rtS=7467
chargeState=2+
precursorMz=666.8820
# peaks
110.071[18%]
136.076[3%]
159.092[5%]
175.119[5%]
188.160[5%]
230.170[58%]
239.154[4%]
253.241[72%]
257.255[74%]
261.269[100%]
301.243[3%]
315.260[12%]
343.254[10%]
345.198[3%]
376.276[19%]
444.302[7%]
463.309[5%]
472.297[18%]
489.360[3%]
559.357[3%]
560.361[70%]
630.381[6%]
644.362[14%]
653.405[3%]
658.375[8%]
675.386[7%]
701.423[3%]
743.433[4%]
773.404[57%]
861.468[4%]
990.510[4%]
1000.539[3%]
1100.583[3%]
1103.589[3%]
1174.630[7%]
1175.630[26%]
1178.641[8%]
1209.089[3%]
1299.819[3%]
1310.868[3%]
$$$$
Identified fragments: 159.092 [imm(W)]; 230.170 [whole tag]; 315.260 [a(1)]; 343.254 [b(1)]; 376.276 [y(1)]; 444.302 [a(2)]; 463.309 [y(2)]; 472.297 [b(2)]; 560.361 [y(3)]; 630.381 [a(3)]; 658.375 [b(3)]; 675.386 [y(4)]; 773.404 [b(4)]; 861.468 [y(5)]; 990.510 [y(6)]
Peptide call: (+229.16)-LEWDPSK(+229.16) [99%]
Molecular formula: C56[13C]8H99N11[15N]2O17 | Calculated mass: 1331.7491 Da | Precursor mass error: +0.3 ppm | Intensity explained: 44% | Bond coverage: 6 of 6 | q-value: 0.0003 | Protein match: Phosphatidylinositol transfer protein N-terminal domain-containing protein (MGAL_10B017931, A0A8B6HP84) | Protein positions: 158-164 | Protein's organism: Mytilus galloprovincialis | Neutral mass: 1331.749 Da

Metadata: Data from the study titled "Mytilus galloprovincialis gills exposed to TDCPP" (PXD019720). The biological material was derived from Mytilus galloprovincialis. The proteins were cleaved with trypsin. The instrument was LTQ Orbitrap Elite.